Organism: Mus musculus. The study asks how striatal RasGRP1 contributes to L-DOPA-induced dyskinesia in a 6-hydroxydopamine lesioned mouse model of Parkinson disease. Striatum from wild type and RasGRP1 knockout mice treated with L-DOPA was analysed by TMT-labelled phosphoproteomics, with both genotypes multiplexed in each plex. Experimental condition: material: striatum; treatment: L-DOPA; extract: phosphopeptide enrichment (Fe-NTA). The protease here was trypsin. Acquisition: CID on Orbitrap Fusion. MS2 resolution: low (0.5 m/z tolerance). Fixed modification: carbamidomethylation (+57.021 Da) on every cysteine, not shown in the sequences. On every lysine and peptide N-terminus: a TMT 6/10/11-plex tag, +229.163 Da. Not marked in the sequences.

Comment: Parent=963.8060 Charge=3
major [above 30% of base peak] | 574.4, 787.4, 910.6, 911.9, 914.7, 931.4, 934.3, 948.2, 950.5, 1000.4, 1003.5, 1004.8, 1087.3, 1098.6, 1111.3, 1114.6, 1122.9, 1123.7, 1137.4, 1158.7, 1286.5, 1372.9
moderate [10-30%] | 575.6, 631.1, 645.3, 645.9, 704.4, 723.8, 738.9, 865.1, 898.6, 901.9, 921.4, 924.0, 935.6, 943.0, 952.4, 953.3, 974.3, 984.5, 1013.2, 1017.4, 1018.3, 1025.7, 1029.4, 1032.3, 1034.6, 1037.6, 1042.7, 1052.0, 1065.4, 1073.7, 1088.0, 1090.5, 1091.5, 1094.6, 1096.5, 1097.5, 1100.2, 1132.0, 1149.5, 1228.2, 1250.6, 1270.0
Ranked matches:
1. S(+79.97)QEGGFLSQTEECGLGLAAAPTK	50%
2. SQEGGFLSQT(+79.97)EECGLGLAAAPTK	20%
3. SQEGGFLS(+79.97)QTEECGLGLAAAPTK	15%
Measured neutral mass: 2888.396 Da
Fragment matches for the first candidate: y3 574.4, y4 645.3, y6 787.4, y19 2+ 1090.5, b14 2+ 910.6, b17 2+ 1052.0, b18 2+ 1087.3, b19 2+ 1122.9, b20 2+ 1158.7, b8-H3PO4 1017.4, b8-H2O 1097.5, p-H3PO4 3+ 931.4, y3 M+1 575.6, b8-H3PO4 M+1 1018.3